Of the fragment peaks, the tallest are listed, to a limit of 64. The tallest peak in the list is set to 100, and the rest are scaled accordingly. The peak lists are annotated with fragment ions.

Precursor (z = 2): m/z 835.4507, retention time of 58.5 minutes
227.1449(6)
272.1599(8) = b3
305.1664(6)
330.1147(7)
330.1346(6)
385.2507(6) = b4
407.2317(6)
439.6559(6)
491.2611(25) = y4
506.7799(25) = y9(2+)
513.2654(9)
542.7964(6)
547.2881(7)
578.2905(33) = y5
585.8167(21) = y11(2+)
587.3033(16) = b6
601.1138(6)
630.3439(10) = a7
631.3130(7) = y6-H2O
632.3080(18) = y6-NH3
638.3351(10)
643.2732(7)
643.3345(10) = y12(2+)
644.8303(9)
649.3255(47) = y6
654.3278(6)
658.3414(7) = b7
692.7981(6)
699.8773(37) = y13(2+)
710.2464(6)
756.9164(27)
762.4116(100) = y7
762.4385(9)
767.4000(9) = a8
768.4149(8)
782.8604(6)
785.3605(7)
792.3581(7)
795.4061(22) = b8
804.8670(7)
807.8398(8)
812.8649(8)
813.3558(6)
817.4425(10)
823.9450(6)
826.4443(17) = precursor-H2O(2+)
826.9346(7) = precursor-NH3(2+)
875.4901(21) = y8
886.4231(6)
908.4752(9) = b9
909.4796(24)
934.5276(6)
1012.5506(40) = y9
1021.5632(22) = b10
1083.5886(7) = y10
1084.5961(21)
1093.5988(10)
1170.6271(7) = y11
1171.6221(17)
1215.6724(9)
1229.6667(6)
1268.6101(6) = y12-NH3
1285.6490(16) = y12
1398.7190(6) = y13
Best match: SALLDSAHLLASSTQR
Est. probability: 0.99
Formula: C70H120N22O25
Theoretical neutral mass: 1668.8795 Da
Precursor error: +4.4 ppm
Share of listed intensity explained: 64%
Bond coverage: 10 of 15
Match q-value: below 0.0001
From protein: AP-3 complex subunit delta-1 (AP3D1, O14617)
Protein positions: 460-475
Protein's organism: Homo sapiens
Cleavage: one end was not made by the enzyme

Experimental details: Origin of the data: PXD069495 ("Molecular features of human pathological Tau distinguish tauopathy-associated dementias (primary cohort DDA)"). In terms of species, the sample is from Homo sapiens. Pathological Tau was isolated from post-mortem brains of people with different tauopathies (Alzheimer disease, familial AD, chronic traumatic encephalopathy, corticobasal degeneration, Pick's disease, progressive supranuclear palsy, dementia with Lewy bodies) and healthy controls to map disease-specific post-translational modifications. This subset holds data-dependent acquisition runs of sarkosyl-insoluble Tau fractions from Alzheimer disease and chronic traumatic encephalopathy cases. Conditions of this sample: material: cerebral cortex; clinical group: chronic traumatic encephalopathy; extract: sarkosyl-insoluble fraction. Enzyme used for proteolysis: trypsin. Spectra were acquired on timsTOF Pro.